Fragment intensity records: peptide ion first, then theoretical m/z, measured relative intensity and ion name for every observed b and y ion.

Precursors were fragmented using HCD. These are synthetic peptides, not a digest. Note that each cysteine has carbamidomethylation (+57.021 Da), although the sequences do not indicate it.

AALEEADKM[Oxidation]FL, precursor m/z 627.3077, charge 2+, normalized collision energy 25
132.102	21	y1
143.081	22	b2
256.166	48	b3
279.170	65	y2
385.208	29	b4
414.709	3	b8(2+)
426.206	13	y3
488.226	48	b9(2+)
499.729	5	y8(2+)
514.251	19	b5
554.301	18	y4
556.271	41	y9(2+)
561.760	17	b10(2+)
585.288	13	b6
591.789	3	y10(2+)
669.328	35	y5
700.315	14	b7
740.365	61	y6
828.410	51	b8
869.407	88	y7
975.445	100	b9
998.450	77	y8
1111.534	24	y9
1122.514	37	b10
1182.571	2	y10

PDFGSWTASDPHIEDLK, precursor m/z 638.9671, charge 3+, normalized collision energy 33
147.113	41	y1
213.087	74	b2
260.197	100	y2
360.155	17	b3
375.224	7	y3
377.708	22	y6(2+)
417.177	10	b4
426.235	67	y7(2+)
504.209	7	b5
527.264	2	y9(2+)
562.783	5	y10(2+)
613.307	10	y11(2+)
617.350	33	y5
649.775	6	b12(2+)
690.288	8	b6
706.346	7	y12(2+)
754.409	18	y6
828.352	5	b15(2+)
851.462	86	y7
862.373	2	b8
1053.521	20	y9
1064.432	16	b10
1124.558	22	y10
1225.606	21	y11
1411.628	2	b13

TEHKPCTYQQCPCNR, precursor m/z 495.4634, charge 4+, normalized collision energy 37
175.119	9	y1
231.098	6	b2
273.626	8	y4(2+)
289.162	6	y2
368.156	9	b3
427.695	5	b7(2+)
449.193	14	y3
496.251	7	b4
509.227	15	b8(2+)
546.245	100	y4
573.256	9	b9(2+)
637.285	2	b10(2+)
706.276	9	y5
753.335	1	b6
854.383	3	b7
1017.446	3	b8

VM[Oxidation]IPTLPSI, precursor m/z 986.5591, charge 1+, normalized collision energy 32
219.134	5	y2
247.111	82	b2
316.187	100	y3
360.195	75	b3
429.271	22	y4
457.248	5	b4
558.296	83	b5
627.371	59	y6
671.380	44	b6
740.455	14	y7